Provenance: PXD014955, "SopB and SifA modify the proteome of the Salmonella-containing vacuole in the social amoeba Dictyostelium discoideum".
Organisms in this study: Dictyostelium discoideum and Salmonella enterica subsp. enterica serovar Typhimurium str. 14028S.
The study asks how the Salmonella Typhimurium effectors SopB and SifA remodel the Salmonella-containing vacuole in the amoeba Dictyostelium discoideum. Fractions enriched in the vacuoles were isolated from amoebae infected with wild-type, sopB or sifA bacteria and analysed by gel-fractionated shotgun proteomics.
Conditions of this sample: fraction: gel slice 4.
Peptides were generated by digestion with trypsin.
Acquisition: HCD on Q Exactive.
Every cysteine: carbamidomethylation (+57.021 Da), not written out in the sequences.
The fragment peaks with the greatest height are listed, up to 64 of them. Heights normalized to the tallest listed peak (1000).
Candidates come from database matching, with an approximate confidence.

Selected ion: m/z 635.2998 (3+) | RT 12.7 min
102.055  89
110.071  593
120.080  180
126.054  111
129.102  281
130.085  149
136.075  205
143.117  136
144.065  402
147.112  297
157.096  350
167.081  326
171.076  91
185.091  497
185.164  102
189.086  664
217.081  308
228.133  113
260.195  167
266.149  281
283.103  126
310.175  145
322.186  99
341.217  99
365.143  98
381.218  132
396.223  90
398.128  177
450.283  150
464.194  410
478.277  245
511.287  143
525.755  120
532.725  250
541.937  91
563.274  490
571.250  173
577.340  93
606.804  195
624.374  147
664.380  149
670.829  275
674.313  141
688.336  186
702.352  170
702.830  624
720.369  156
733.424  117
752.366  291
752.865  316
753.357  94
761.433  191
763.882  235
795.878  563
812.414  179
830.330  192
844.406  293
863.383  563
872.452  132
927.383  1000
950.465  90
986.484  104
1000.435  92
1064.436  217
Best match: DTPSVGGLIHPGSDGGM(+15.99)YK
Match probability: 99%
Not ruled out: none close
Elemental formula: C81H126N22O29S
Calculated mass: 1902.8782 Da
Error: -0.3 ppm
Intensity explained: 68%
Backbone bonds with an ion: 11 of 18
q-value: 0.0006
Source protein: Probable ATP-citrate synthase (acly, Q54YA0)
Location: 49-67
Measured neutral mass: 1902.878 Da
Matched peaks:
y1: 147.112
y2: 310.175
y5: 571.250
y8: 830.330
y9: 927.383
y9 2+: 464.194
y10: 1064.436
y10 2+: 532.725
y13 2+: 674.313
y14 2+: 702.830
y15 2+: 752.366
y16 2+: 795.878
y17 2+: 844.406
y17 3+: 563.274
b2: 217.081
y1-H2O: 129.102
y1-NH3: 130.085
y9-CH4SO: 863.383
y14-CH4SO 2+: 670.829
y15-CH4SO 2+: 720.369
y16-CH4SO 2+: 763.882
a2: 189.086
VG internal: 157.096
PS-H2O internal: 167.081
PS internal: 185.091
GGL internal: 228.133
GGLI internal: 341.217
PSVGGL internal: 511.287
imm(H): 110.071
imm(Y): 136.075
y15 2+ M+1: 752.865